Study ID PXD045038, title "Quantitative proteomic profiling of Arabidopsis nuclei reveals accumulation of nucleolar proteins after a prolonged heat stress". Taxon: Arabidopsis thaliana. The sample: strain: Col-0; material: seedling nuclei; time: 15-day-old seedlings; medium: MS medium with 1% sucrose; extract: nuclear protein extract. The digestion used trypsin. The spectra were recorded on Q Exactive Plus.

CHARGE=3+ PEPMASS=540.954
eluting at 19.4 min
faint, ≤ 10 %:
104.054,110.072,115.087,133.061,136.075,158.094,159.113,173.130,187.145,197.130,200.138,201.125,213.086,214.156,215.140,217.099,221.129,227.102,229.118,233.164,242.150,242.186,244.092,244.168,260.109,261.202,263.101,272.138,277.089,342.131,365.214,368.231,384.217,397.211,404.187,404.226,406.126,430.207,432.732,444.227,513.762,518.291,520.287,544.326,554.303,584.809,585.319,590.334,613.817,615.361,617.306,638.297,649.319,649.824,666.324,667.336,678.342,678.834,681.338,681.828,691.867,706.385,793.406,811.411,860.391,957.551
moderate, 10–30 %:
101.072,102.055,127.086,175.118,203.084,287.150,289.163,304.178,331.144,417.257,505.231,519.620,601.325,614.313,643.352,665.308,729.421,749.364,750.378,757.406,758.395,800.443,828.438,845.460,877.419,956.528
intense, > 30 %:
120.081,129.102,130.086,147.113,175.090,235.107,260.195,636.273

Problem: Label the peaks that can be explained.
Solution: 129.102 = y1-H2O; 147.113 = y1; 260.195 = y2; 130.086 = y1-NH3; 120.081 = immonium F; 643.352 = b5; 828.438 = b7; 757.406 = b6; 417.257 = b3; 665.308 = y5; 800.443 = a7; 304.178 = b2; 287.150 = b2-NH3; 519.620 = precursor-CH4SO^3; 956.528 = b8; 102.055 = immonium E; 729.421 = y6-CH4SO; 406.126 = internal M(ox)EE; 104.054 = immonium M; 681.338 = b11^2; 793.406 = y6; 242.186 = y2-H2O; 811.411 = b7-NH3; 518.291 = y4; 615.361 = a5; 432.732 = y7^2; 397.211 = y6^2; 365.214 = y6-CH4SO^2

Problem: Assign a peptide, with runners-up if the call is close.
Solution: FRLPENAKM(ox)EEIK
ID confidence: high, 99%

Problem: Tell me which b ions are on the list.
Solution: b2, b3, b5, b6, b7, b8 and b11.

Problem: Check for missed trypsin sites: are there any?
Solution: Yes, 2; the enzyme did not cut after R2 and K8.

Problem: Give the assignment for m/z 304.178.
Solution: m/z 304.178 is identified as b2, representing the first 2 residues (FR), charge 1+.